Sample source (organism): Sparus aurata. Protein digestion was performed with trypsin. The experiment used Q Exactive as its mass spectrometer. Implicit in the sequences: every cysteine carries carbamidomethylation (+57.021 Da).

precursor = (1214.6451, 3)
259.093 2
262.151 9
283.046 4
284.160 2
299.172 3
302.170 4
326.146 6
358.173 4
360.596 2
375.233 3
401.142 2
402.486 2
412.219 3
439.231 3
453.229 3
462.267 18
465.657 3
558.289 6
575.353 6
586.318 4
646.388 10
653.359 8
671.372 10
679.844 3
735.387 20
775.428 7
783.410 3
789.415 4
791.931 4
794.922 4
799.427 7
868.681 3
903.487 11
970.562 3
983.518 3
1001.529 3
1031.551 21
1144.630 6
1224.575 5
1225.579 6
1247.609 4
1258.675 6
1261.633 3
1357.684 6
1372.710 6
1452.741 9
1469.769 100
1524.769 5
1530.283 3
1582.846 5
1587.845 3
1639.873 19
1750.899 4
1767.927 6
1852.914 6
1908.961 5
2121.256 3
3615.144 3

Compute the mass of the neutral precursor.
Result 3640.913 Da; calc: (m/z − 1.00728) × 3.

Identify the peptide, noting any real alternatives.
SLTQQLQTTCLTLVSSLQGLPNNIQQEALSLSR - 99%

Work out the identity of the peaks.
262.15 -> y2 | 284.16 -> b3-18 | 299.17 -> internal LQG | 302.17 -> b3 | 326.15 -> internal PNN | 358.17 -> internal TQQ | 375.23 -> y3 | 412.22 -> b4-18 | 439.23 -> internal LPNN | 462.27 -> y4 | 558.29 -> b5 | 575.35 -> y5 | 646.39 -> y6 | 653.36 -> b6-18 | 671.37 -> b6 | 735.39 -> y13^2+ | 775.43 -> y7 | 783.41 -> y14-17^2+ | 791.93 -> y14^2+ | 799.43 -> b7 | 903.49 -> y8 | 983.52 -> b9-18 | 1001.53 -> b9 | 1031.55 -> y9 | 1144.63 -> y10 | 1258.68 -> y11 | 1357.68 -> b12-18 | 1372.71 -> y12 | 1452.74 -> y13-17 | 1469.77 -> y13 | 1582.85 -> y14 | 1587.85 -> b14 | 1639.87 -> y15 | 1750.90 -> y16-17 | 1767.93 -> y16

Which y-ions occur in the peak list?
y2, y3, y4, y5, y6, y7, y8, y9, y10, y11, y12, y13, y14, y15 and y16.

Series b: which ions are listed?
b3, b5, b6, b7, b9 and b14.

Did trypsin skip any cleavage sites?
There are none.

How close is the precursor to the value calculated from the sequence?
The theoretical value, m/z 1214.6438, yields a relative error of +1.1 ppm.